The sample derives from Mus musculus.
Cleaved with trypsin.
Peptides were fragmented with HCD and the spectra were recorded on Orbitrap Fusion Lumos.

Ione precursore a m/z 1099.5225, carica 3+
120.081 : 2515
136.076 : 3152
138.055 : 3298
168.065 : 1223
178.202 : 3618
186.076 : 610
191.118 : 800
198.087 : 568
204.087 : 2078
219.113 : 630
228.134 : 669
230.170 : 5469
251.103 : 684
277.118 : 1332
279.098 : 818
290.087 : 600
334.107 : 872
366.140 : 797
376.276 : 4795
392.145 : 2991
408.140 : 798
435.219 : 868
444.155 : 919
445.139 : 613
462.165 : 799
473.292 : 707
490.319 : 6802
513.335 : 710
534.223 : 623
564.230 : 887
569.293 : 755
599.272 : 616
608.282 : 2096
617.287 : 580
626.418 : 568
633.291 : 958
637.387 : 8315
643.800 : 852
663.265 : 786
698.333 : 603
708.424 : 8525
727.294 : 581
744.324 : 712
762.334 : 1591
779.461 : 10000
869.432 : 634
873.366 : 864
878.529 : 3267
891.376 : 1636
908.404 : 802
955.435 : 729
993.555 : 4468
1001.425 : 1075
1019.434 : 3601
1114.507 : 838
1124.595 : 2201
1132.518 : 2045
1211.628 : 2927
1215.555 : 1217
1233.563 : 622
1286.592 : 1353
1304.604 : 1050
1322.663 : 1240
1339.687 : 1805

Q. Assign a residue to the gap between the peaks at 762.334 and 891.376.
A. Delta = 129.042; match: glutamate (E) (residue mass 129.043).

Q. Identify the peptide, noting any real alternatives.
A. {"VGTDM(ox)LEEQITAFEDYVQSMDVAAFNK(tmt)": "almost certain"}

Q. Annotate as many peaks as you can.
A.
- imm(F), 120.08
- imm(Y), 136.08
- internal AF-CO, 191.12
- internal AF, 219.11
- internal VQ, 228.13
- intact tag, 230.17
- internal DY-CO, 251.10
- internal FE, 277.12
- internal DY, 279.10
- internal SMD, 334.11
- y1, 376.28
- internal FED, 392.15
- internal EDY, 408.14
- internal QSMD, 462.17
- y2-NH3, 473.29
- y2, 490.32
- b6-CH4SO, 569.29
- b6, 633.29
- y3, 637.39
- b7-CH4SO, 698.33
- y4, 708.42
- b7-H2O, 744.32
- b7, 762.33
- y5, 779.46
- b8-H2O, 873.37
- y6, 878.53
- b8, 891.38
- b9-CH4SO, 955.44
- y7, 993.56
- b9-H2O, 1001.43
- b9, 1019.43
- b10-H2O, 1114.51
- y8, 1124.60
- b10, 1132.52
- y9, 1211.63
- b11-H2O, 1215.56
- b11, 1233.56
- b12-H2O, 1286.59
- b12, 1304.60
- y10-NH3, 1322.66
- y10, 1339.69